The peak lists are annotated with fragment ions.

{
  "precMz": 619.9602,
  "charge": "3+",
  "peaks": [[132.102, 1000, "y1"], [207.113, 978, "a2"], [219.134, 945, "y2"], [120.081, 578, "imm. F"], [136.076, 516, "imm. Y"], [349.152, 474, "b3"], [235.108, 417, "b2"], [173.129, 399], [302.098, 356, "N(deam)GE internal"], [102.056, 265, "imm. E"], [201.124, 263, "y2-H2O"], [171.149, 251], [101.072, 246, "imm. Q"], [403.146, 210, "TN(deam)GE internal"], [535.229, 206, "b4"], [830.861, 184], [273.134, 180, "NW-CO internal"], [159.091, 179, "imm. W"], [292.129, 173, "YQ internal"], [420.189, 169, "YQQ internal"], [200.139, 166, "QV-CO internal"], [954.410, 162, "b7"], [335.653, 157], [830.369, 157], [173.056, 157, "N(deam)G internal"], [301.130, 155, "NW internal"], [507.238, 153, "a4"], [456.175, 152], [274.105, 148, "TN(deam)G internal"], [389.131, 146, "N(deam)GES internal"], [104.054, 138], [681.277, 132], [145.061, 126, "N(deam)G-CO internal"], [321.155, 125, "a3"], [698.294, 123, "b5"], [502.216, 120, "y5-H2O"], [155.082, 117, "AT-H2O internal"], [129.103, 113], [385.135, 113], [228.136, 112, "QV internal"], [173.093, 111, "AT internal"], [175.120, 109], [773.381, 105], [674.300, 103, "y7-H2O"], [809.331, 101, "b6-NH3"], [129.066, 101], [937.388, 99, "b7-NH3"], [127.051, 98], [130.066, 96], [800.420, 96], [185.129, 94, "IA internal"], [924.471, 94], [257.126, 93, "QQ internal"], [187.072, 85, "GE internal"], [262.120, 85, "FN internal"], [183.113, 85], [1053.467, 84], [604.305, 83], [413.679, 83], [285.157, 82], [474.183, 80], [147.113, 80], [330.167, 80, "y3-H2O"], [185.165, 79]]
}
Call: SFNWYQQVIATN(deam)GESL
Est. probability: 45%
Lower-ranked matches: SFNWYQQVIATN(deam)GESI, 45%
Observed mass: 1856.859 Da

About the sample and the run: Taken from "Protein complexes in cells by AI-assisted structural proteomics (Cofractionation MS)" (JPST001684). Derived from Bacillus subtilis subsp. subtilis str. 168. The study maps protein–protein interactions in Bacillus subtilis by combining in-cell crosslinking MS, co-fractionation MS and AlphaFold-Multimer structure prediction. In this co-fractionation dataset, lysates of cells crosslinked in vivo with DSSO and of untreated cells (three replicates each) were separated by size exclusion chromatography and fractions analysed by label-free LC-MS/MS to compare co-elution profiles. The sample: strain: 168. Cleaved with trypsin. Recorded on Q Exactive.